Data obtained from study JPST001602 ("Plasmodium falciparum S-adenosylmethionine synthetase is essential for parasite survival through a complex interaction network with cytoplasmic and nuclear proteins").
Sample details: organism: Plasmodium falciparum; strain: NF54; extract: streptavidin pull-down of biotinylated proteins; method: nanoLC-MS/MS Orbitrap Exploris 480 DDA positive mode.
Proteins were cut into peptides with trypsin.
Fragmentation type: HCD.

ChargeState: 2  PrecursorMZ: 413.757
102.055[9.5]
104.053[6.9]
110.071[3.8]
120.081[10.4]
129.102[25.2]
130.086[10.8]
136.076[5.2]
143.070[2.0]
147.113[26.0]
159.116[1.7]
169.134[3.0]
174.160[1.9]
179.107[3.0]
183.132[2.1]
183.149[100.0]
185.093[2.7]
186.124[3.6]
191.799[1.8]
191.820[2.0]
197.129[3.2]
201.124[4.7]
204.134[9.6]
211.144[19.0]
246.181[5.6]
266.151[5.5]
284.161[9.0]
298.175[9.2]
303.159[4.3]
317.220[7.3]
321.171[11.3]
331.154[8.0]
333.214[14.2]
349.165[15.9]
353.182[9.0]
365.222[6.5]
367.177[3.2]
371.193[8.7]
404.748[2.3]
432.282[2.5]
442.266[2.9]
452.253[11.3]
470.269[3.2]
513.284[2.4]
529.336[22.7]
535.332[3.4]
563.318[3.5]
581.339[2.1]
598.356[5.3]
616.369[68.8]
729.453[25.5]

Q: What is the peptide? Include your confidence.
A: PISPVSVK (0.99)

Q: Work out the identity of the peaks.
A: 129.10 = y1-18; 130.09 = y1-17; 147.11 = y1; 169.13 = PV-28 internal; 183.15 = a2; 185.09 = SP internal; 197.13 = PV internal; 201.12 = IS internal; 211.14 = b2; 246.18 = y2; 266.15 = SPV-18 internal; 284.16 = SPV internal; 298.18 = b3; 333.21 = y3; 371.19 = SPVS internal; 404.75 = p-18^2; 432.28 = y4; 529.34 = y5; 563.32 = b6-18; 598.36 = y6-18; 616.37 = y6; 729.45 = y7

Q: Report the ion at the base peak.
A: m/z 183.149 = a2; the first 2 residues (PI), charge 1+, minus CO.

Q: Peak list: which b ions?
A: b2 and b3.

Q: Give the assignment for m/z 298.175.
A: It is b3 at m/z 298.175: the first 3 residues (PIS), charge 1+.